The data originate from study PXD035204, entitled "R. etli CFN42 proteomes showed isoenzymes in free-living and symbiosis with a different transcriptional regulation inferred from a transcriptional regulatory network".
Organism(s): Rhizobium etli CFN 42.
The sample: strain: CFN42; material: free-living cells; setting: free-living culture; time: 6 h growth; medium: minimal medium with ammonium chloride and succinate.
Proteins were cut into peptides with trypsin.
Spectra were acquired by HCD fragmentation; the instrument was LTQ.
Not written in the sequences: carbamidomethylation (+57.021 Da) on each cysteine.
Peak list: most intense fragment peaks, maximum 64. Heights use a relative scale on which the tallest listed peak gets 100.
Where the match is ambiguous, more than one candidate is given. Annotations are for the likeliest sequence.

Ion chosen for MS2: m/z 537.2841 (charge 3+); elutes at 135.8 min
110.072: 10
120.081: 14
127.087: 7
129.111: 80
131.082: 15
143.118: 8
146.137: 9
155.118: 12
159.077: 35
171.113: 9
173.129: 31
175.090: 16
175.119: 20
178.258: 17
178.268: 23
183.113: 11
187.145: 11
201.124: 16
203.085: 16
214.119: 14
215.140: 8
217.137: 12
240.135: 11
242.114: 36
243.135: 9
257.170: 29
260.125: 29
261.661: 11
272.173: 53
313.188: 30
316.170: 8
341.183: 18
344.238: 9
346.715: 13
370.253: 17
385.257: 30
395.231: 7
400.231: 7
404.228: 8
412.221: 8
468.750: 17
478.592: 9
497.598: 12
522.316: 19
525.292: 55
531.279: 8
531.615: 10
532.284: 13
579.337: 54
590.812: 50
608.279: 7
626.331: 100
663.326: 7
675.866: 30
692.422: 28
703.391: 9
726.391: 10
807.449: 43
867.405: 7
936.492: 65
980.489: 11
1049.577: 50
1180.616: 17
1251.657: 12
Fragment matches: y1 = 175.119, y2 = 272.173, y3 = 385.257, y4 = 522.316, y4²⁺ = 261.661, y5 = 579.337, y6 = 692.422, y6²⁺ = 346.715, y7 = 807.449, y7²⁺ = 404.228, y8 = 936.492, y8²⁺ = 468.750, y9 = 1049.577, y9²⁺ = 525.292, y10 = 1180.616, y10²⁺ = 590.812, y11 = 1251.657, y11²⁺ = 626.331, y12²⁺ = 675.866, y13²⁺ = 726.391, b2 = 159.077, b3 = 260.125, b3-H2O = 242.114, b4-H2O = 341.183, b5-H2O = 412.221, a2 = 131.082, parent-H2O³⁺ = 531.279, internal VA-CO = 143.118, internal VA = 171.113, internal TV-CO = 173.129, internal AM-CO = 175.090, internal TV-H2O = 183.113, internal TV = 201.124, internal AM = 203.085, internal LE-CO = 215.140, internal LE = 243.135, internal AML = 316.170, imm(H) = 110.072, parent-H2O³⁺+i = 531.615
Assignment: TGTVAMLEDLGHLPR
Reliability: 0.99
Next best: none
Chemical formula: C69H116N20O22S
Calculated mass: 1608.8294 Da
Error: +0.7 ppm
Matched intensity: 72%
Bond coverage: 13 of 14
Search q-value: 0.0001
Protein's organism: Rhizobium etli
Residues whose order the peaks leave open: T1-G2